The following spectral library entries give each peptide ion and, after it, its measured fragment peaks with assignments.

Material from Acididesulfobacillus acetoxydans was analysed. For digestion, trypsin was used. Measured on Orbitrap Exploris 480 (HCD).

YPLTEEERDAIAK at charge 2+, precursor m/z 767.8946
129.103	233	y1-H2O
130.086	153	y1-NH3
136.077	271	Imm-Y
146.371	72	?
147.113	202	y1
175.120	174	?
200.141	112	y2-H2O
203.104	189	internal TE-CO
218.152	454	y2
231.098	266	internal TE
233.129	181	a2
246.156	101	?
261.124	261	b2
360.141	130	internal TEE
402.273	111	y4
460.634	79	?
495.237	78	?
521.247	92	?
602.779	290	b10^2+
611.966	88	?
637.831	158	y11^2+
659.324	114	b11^2+
677.859	120	y12-NH3^2+
686.363	999	y12^2+
749.877	82	?
750.359	137	?
758.889	263	p-H2O^2+
759.376	213	p-NH3^2+
814.378	108	?
882.451	141	?
883.435	97	?
889.802	85	?
931.481	176	y8
946.457	111	?
948.471	80	?
1060.529	202	y9
1133.518	100	b9
1154.566	85	?
1161.587	408	y10
1162.567	229	?
1204.548	207	b10
1274.671	432	y11
1317.619	277	b11
1388.684	137	b12
1406.614	96	?
How sure: near certain, 99%